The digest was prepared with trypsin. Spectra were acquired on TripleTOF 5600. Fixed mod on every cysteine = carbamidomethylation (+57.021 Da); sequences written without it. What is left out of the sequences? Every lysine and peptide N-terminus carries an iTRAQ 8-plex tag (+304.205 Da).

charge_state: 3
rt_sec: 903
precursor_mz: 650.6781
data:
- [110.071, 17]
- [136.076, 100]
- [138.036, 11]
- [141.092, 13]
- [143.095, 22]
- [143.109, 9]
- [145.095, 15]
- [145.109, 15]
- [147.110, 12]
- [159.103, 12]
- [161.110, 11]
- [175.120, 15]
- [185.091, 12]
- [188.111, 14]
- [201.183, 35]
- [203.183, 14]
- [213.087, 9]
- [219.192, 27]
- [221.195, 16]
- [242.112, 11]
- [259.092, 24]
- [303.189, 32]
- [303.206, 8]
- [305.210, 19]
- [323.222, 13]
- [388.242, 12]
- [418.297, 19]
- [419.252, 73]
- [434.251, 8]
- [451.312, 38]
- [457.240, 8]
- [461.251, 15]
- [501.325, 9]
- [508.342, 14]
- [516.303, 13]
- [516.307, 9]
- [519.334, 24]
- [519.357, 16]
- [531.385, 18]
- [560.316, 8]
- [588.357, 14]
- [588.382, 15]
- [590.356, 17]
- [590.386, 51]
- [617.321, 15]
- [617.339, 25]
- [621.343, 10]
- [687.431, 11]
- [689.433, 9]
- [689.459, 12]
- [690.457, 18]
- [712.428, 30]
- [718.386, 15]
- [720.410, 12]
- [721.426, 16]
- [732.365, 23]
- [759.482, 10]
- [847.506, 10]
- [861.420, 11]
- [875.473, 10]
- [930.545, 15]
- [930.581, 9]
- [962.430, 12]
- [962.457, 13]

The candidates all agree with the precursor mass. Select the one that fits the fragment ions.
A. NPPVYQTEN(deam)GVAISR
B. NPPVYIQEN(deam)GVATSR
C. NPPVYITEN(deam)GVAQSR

Answer: C

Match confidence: 99%
Fragment matches: 175.120 (y1 +R); 461.251 (y4 +AQS); 560.316 (y5 +V); 617.339 (y6 +G); 732.365 (y7 +N(deam)); 861.420 (y8 +E); 962.457 (y9 +T); 419.252 (b1 +N); 516.307 (b2 +P); 712.428 (b4 +PV); 136.076 (Y immonium)